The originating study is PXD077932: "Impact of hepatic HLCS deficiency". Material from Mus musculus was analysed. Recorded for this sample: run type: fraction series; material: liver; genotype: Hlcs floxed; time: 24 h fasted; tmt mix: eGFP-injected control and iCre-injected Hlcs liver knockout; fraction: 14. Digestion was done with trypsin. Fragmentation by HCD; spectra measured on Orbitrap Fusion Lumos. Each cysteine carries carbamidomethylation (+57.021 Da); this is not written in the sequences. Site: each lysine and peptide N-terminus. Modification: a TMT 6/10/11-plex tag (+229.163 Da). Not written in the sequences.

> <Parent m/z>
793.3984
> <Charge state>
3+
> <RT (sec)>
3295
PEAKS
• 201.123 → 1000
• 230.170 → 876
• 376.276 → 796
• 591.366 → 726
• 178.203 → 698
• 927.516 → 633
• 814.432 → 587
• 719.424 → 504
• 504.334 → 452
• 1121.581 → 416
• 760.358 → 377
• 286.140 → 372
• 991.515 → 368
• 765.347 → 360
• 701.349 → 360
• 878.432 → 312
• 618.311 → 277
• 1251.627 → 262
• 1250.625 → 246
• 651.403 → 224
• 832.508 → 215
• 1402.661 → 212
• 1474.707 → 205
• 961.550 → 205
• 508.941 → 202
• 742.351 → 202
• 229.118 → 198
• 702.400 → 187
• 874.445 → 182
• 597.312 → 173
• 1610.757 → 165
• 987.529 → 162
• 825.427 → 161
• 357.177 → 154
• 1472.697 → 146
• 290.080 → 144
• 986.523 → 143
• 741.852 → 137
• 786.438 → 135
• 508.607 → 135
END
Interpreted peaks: 376.276 -> y1 +K; 504.334 -> y2 +Q; 591.366 -> y3 +S; 719.424 -> y4 +Q; 832.508 -> y5 +L; 961.550 -> y6 +E; 1121.581 -> y7 +C; 1250.625 -> y8 +E; 618.311 -> b3 +VCE; 765.347 -> b4 +M(ox); 878.432 -> b5 +L; 991.515 -> b6 +L; 702.400 -> y4-NH3; 701.349 -> b4-CH4SO; 814.432 -> b5-CH4SO; 927.516 -> b6-CH4SO; 230.170 -> cleaved tag; 1251.627 -> y8+i
Sequences that fit:
* VCEM(ox)LLHECELQSQK - confident, 99%
Mods: oxidation on M4
Molecular formula: C94[13C]8H170N24[15N]2O32S3
Precursor mass error: -4.7 ppm
Protein: SEC14-like protein 4 (Sec14l4, Q8R0F9)
Position in protein: 127-141
Organism: Mus musculus